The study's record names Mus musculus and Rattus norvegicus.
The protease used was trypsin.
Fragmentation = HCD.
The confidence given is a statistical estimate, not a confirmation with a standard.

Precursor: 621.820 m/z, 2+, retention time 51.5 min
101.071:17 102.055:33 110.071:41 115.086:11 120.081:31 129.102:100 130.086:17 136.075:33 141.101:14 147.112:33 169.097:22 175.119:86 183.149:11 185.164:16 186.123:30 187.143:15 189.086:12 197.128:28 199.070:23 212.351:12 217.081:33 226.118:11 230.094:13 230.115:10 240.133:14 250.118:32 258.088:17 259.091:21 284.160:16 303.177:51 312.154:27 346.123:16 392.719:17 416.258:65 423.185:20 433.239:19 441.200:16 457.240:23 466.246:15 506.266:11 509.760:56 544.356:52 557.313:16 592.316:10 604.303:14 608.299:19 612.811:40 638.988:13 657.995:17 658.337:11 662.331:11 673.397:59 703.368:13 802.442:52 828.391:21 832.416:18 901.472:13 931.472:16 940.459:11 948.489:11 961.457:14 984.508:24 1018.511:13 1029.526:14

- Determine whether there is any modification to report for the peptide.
  Yes. Modification entry: cyclisation to pyroglutamate on the N-terminus.

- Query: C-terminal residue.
  Arginine, written R.

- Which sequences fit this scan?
  (pyro)-QLSEEEKIQR, 99%

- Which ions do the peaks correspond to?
  175.119 (y1) | 303.177 (y2) | 416.258 (y3) | 544.356 (y4) | 673.397 (y5) | 802.442 (y6) | 931.472 (y7) | 466.246 (y7 2+) | 1018.511 (y8) | 509.760 (y8 2+) | 312.154 (b3) | 441.200 (b4) | 940.459 (b8) | 392.719 (y6-H2O 2+) | 457.240 (y7-H2O 2+) | 423.185 (b4-H2O) | 197.128 (a2) | 284.160 (a3) | 612.811 (parent-H2O 2+) | 189.086 (int. SE-CO) | 199.070 (int. SE-H2O) | 217.081 (int. SE) | 259.091 (int. EE) | 346.123 (int. SEE) | 101.071 (Q immonium) | 102.055 (E immonium)